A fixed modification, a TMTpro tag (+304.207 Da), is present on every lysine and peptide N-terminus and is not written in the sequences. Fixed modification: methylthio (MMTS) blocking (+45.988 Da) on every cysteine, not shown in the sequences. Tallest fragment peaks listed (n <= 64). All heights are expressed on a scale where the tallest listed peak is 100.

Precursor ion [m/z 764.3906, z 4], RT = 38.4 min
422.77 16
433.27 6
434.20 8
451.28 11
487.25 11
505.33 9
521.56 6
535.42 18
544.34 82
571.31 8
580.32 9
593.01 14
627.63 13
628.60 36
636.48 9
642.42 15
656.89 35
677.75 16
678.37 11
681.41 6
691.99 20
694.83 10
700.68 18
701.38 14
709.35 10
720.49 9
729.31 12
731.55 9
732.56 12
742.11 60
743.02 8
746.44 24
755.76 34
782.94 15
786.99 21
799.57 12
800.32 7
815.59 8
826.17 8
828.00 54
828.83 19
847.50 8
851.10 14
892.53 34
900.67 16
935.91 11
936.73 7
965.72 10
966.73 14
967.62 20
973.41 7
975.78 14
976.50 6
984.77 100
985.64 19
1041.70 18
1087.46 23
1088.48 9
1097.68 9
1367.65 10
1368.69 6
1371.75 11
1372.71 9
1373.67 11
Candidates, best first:
* EAHSDENPSEGDGAVNKEEK (high, 99%)
Mods: only the fixed ones; Elemental formula: C109[13C]21H207N29[15N]6O48; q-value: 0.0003; Protein match: Rho guanine nucleotide exchange factor 12 (ARHGEF12, Q9NZN5); Residues: 1386-1405; Organism: Homo sapiens; Stretches of unproven order: S4-D5, G11-D12, A14-V15
Peak labels:
422.77 16 b5 2+
433.27 6 y1-H2O
434.20 8 b1
451.28 11 y1
487.25 11 b2-H2O or b6 2+
505.33 9 b2
521.56 6 ?
535.42 18 ?
544.34 82 b7 2+
571.31 8 y4 2+
580.32 9 y2
593.01 14 b8 2+
627.63 13 ?
628.60 36 y5 2+
636.48 9 b9 2+
642.42 15 b3
656.89 35 y13 3+
677.75 16 ?
678.37 11 ?
681.41 6 ?
691.99 20 b10-H2O 2+
694.83 10 y14 3+
700.68 18 b10 2+
701.38 14 ?
709.35 10 y3
720.49 9 b11-H2O 2+
729.31 12 b4 or b11 2+
731.55 9 ?
732.56 12 ?
742.11 60 y8 2+
743.02 8 ?
746.44 24 ?
755.76 34 ?
782.94 15 b17 3+
786.99 21 b12 2+
799.57 12 ?
800.32 7 ?
815.59 8 b13 2+
826.17 8 ?
828.00 54 y10 2+
828.83 19 ?
847.50 8 ?
851.10 14 b14 2+ or y18 3+
892.53 34 y11 2+
900.67 16 b15 2+
935.91 11 y12 2+
936.73 7 ?
965.72 10 ?
966.73 14 ?
967.62 20 ?
973.41 7 b6
975.78 14 ?
976.50 6 ?
984.77 100 y13 2+
985.64 19 ?
1041.70 18 y14 2+
1087.46 23 b7
1088.48 9 b7 M+1
1097.68 9 ?
1367.65 10 ?
1368.69 6 ?
1371.75 11 ?
1372.71 9 ?
1373.67 11 ?

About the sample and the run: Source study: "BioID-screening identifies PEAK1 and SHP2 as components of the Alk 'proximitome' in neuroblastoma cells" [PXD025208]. Species sampled: Homo sapiens. The sample: strain: neuroblastoma cell line expressing inducible ALK-BirA*; material: cells; extract: streptavidin pull-down of biotinylated proteins. The protein sample was treated with trypsin for digestion. Setup: Orbitrap Fusion Lumos, CID. Fragment m/z values are accurate only to about 0.5.